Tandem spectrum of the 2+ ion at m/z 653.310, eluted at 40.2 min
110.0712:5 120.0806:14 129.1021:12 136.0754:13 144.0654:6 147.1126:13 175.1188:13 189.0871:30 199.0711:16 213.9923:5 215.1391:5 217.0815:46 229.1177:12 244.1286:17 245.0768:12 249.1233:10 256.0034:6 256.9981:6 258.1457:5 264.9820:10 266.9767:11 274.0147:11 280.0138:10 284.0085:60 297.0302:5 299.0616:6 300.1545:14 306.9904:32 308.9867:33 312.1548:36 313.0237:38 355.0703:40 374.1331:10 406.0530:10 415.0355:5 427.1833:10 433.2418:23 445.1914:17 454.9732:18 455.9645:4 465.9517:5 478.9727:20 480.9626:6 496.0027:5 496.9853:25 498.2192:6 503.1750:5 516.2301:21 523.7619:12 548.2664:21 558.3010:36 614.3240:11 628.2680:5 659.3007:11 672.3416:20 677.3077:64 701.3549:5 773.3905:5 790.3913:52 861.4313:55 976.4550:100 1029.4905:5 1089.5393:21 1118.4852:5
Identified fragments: 147.11 is y1 +K; 433.24 is y4 +GTQ; 548.27 is y5 +D; 677.31 is y6 +E; 790.39 is y7 +I; 861.43 is y8 +A; 976.46 is y9 +D; 1089.54 is y10 +L; 217.08 is b2 +DT; 445.19 is b4 +LD; 516.23 is b5 +A; 129.10 is y1-H2O; 258.15 is y2-NH3; 659.30 is y6-H2O; 199.07 is b2-H2O; 312.15 is b3-H2O; 427.18 is b4-H2O; 498.22 is b5-H2O; 189.09 is a2; 215.14 is int. TL; 229.12 is int. LD; 245.08 is int. ED; 300.15 is int. LDA
Proposed peptides: {"DTLDAIEDGTQK": "99%"}
Molecular formula: C53H88N14O24
Calculated monoisotopic mass: 1304.6096 Da
Backbone bonds with an ion: 8 of 11
Taxon: Homo sapiens
Measured neutral mass: 1304.605 Da

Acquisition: Taxonomy: Homo sapiens. The method of fragmentation was HCD.